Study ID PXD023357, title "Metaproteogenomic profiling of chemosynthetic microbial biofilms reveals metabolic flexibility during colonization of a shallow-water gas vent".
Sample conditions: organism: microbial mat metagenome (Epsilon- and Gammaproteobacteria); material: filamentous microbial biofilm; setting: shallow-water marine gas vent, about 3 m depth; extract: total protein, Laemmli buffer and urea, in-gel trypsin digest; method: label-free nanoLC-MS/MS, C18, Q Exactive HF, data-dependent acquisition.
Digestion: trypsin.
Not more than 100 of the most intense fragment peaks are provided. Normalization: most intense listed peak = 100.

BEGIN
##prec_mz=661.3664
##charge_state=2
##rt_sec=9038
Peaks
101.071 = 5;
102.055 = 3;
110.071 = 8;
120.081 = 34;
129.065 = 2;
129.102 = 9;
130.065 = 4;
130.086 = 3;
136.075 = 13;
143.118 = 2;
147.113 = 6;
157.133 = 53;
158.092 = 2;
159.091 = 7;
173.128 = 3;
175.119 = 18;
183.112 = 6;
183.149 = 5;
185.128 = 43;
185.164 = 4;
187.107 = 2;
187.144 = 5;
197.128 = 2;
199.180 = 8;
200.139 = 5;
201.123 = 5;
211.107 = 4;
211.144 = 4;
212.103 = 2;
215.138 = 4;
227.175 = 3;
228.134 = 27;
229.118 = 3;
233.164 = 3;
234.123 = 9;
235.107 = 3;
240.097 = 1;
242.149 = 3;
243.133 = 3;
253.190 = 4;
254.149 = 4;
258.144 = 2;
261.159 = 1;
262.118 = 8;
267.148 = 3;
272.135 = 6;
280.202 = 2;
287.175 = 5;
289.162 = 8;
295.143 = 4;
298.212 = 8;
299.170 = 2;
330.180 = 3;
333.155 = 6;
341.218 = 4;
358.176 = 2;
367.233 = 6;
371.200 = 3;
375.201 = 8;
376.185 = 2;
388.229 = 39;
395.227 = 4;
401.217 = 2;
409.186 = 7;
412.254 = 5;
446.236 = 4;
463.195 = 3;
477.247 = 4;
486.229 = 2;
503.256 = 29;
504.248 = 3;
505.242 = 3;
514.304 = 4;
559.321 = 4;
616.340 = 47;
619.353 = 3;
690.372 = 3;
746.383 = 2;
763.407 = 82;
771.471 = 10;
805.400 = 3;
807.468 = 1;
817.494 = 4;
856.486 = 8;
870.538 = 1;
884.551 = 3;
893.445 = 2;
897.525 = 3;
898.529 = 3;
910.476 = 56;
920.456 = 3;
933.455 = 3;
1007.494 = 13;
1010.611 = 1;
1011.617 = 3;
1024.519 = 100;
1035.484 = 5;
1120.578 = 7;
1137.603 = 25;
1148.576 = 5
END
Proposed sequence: ALINFFLDVNR
Confidence: 0.99
Also possible: n/a
Mods: none
Chemical formula: C62H96N16O16
Matched intensity: 75%
Cleavages seen: 9 of 10
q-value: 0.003
Residues the ladder does not order: A1-L2
Peaks accounted for: immonium F at 120.081; a2 at 157.133; y1-NH3 at 158.092; y1 at 175.119; b2 at 185.128; internal-LI-CO at 199.180; internal-IN-CO at 200.139; internal-LD-CO at 201.123; internal-LI at 227.175; internal-IN at 228.134; internal-LD at 229.118; internal-FL-CO at 233.164; internal-NF-CO at 234.123; internal-FL at 261.159; internal-NF at 262.118; internal-FF-CO at 267.148; y2-NH3 at 272.135; b3-H2O at 280.202; y2 at 289.162; internal-FF at 295.143; b3 at 298.212; internal-LIN at 341.218; y3-NH3 at 371.200; internal-INF at 375.201; internal-FLD at 376.185; y3 at 388.229; b4-NH3 at 395.227; internal-NFF at 409.186; b4 at 412.254; y4-NH3 at 486.229; y4 at 503.256; y8-NH3++ at 504.248; b5 at 559.321; y5 at 616.340; y6-NH3 at 746.383; y6 at 763.407; y7-NH3 at 893.445; y7 at 910.476; y8-NH3 at 1007.494; y8 at 1024.519; y9-NH3 at 1120.578; y9 at 1137.603